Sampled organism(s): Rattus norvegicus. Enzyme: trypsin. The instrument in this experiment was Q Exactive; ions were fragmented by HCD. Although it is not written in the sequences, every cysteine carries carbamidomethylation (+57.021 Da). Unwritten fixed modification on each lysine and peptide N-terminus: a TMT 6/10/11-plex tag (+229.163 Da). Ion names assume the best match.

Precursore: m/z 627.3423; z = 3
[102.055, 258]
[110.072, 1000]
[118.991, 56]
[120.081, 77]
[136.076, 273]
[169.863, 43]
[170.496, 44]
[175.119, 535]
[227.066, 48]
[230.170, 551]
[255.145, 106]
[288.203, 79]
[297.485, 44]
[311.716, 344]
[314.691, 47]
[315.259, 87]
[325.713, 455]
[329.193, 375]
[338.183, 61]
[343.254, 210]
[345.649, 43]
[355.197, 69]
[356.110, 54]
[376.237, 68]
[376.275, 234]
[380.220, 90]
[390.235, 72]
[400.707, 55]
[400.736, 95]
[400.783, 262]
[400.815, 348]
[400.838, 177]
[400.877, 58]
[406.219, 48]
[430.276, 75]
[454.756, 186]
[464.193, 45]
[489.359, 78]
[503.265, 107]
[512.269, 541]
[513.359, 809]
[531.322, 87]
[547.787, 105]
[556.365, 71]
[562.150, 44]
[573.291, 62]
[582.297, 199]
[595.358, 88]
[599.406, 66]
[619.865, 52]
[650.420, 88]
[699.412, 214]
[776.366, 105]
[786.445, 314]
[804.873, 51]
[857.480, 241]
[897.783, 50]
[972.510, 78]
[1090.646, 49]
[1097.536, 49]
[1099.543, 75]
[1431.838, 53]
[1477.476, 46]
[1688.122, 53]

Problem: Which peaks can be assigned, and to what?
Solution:
175.12 → y1 +R
430.28 → y4 +GVV
531.32 → y5 +T
314.69 → y6²⁺ +P
699.41 → y7 +A
786.45 → y8 +S
857.48 → y9 +A
972.51 → y10 +D
343.25 → b1 +I
513.36 → b3 +IG
650.42 → b4 +H
325.71 → b4²⁺
390.24 → b5²⁺ +E
454.76 → b6²⁺ +E
512.27 → b7²⁺ +D
547.79 → b8²⁺ +A
503.27 → b7-H2O²⁺
582.30 → b9-H2O²⁺
315.26 → a1
355.20 → internal-PTGV
102.06 → imm. E
110.07 → imm. H
230.17 → cleaved tag

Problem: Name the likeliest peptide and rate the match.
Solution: IIGHEEDASAPTGVVR
Probability correct: 99%